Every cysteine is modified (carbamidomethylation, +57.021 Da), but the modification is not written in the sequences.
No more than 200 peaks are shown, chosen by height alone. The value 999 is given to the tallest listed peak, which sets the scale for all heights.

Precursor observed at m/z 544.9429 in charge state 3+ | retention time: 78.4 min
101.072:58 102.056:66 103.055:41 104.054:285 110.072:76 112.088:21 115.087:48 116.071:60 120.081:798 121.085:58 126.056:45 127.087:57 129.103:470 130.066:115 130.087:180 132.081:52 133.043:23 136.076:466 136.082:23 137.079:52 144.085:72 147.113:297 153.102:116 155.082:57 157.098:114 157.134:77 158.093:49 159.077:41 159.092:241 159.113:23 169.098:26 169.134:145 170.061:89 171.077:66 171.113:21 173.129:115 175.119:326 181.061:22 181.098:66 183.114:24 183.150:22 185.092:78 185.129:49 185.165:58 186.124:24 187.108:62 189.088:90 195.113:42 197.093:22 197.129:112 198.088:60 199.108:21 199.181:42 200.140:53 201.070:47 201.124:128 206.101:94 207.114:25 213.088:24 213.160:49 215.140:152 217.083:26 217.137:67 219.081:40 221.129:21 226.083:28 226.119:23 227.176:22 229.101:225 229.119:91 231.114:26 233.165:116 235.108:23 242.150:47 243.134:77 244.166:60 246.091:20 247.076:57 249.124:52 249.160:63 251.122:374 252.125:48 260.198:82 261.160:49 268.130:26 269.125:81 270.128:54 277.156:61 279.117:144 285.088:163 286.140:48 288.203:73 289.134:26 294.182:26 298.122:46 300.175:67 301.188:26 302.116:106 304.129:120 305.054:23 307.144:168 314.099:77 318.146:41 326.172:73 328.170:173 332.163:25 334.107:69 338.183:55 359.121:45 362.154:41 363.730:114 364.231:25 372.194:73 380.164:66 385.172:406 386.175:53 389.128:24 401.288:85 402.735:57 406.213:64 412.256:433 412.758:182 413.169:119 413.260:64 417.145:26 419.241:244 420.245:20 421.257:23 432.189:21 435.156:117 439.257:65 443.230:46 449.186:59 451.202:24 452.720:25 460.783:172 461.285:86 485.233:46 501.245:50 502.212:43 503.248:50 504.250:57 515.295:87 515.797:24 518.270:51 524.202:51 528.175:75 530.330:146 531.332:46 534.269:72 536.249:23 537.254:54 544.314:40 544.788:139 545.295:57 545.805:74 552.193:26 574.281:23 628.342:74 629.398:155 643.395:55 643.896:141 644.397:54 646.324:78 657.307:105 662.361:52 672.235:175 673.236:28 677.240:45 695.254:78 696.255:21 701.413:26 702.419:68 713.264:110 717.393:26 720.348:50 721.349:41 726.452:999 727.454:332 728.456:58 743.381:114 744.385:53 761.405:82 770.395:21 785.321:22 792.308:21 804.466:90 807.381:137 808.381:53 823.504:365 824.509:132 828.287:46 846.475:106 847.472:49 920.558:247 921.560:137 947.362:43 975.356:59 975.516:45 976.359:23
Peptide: MFTSMDPPPVELIR (high, 99%)
Mods: none
Formula: C73H117N17O21S2
Calculated monoisotopic mass: 1631.8051 Da
Cleavages seen: 10 of 13
From protein: Negative elongation factor C/D (NELFCD, Q8IXH7)
Location: 316-329
Organism: Homo sapiens
Order not fixed by the main ion series: M1-F2, S4-D6
Annotated peaks:
ion	m/z
y1	175.12
y2	288.20
y3	401.29
y4	530.33
y5	629.40
y6	726.45
y6^2	363.73
y7	823.50
y7^2	412.26
y8	920.56
y8^2	460.78
b2	279.12
b3	380.16
b6	713.26
y1-NH3	158.09
b3-H2O	362.15
b4-H2O	449.19
b6-H2O	695.25
b7-H2O	792.31
a2	251.12
int. PPV	294.18
int. PVE	326.17
int. SMD	334.11
int. TSMD	435.16
int. PVEL	439.26
imm. E	102.06
imm. M	104.05
imm. R-NH3	112.09
imm. F	120.08
imm. F+i	121.09
a2+i	252.13
y6^2+i	364.23
y7^2+i	412.76
y7^2+2i	413.26
y8^2+i	461.29
y4+i	531.33
b6-H2O+i	696.26
y6+i	727.45
y6+2i	728.46
y7+i	824.51
y8+i	921.56

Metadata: The sample was taken from Homo sapiens. Recorded for this sample: material: bladder tissue; method: LC-MS/MS, Q Exactive HF. Digest: trypsin. Frag. method: HCD.